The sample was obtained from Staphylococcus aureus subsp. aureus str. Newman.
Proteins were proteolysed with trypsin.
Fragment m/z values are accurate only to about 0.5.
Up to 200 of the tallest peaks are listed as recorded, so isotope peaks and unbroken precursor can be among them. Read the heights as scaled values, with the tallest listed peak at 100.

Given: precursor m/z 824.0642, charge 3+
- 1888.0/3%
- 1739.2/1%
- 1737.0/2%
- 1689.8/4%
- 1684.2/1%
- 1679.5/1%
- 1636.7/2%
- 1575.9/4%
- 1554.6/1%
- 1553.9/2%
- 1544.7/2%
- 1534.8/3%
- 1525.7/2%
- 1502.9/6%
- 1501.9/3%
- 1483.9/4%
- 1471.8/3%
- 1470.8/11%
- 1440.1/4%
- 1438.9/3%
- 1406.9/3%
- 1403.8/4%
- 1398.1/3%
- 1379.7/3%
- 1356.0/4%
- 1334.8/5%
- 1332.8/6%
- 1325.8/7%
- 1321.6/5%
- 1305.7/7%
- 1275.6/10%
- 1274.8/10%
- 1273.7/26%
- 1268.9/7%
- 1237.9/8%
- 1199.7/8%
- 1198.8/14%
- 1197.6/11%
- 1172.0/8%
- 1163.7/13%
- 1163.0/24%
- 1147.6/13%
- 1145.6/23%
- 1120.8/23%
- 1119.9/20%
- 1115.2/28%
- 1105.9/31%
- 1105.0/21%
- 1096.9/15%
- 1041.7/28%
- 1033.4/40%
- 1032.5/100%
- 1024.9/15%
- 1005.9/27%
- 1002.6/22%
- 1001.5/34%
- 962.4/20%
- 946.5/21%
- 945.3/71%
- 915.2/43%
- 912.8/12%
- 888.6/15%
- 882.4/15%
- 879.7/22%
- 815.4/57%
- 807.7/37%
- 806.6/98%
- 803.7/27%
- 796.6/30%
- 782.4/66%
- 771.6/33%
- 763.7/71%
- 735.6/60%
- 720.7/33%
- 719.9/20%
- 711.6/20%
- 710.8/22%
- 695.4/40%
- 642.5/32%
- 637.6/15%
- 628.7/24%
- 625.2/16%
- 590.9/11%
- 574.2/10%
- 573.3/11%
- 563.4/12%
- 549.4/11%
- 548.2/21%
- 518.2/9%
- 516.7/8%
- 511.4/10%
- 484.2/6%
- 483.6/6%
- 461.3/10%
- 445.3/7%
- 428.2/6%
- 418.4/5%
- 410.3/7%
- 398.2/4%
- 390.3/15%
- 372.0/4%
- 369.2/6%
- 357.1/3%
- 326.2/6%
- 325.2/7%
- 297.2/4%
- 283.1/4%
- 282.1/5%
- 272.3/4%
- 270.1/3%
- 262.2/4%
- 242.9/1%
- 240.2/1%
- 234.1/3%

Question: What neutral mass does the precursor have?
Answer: It comes to 2469.171 Da, via (m/z − 1.00728) × 3.

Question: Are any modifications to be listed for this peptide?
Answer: Yes (oxidation on M17).

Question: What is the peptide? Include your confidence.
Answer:
1. KNTQGIETEPVQLSYSM[Oxidation]SAQDK (confident, 99%)

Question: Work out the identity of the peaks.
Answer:
- y2 +DK, 262.2
- y3 +Q, 390.3
- y4 +A, 461.3
- y5 +S, 548.2
- y6 +M[Oxidation], 695.4
- y7 +S, 782.4
- y8 +Y, 945.3
- y9 +S, 1032.5
- y10 +L, 1145.6
- y10^2+, 573.3
- y11 +Q, 1273.7
- y11^2+, 637.6
- y13^2+ +PV, 735.6
- y16^2+ +ETE, 915.2
- y21^2+, 1172.0
- b6, 642.5
- b7 +E, 771.6
- b9 +TE, 1001.5
- b11 +PV, 1197.6
- b12 +Q, 1325.8
- b13 +L, 1438.9
- b13^2+, 719.9
- b14^2+ +S, 763.7
- b16^2+ +YS, 888.6
- b18^2+ +M[Oxidation]S, 1005.9
- b20^2+ +AQ, 1105.0
- b5-H2O, 511.4
- b16-H2O^2+, 879.7
- y8 M+1, 946.5
- b9 M+1, 1002.6
- y9 M+1, 1033.4
- y11 M+1, 1274.8

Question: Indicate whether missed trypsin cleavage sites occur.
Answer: The enzyme failed to cut after K1, giving a count of 1.

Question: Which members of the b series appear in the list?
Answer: b6, b7, b9, b11, b12, b13, b14, b16, b18 and b20.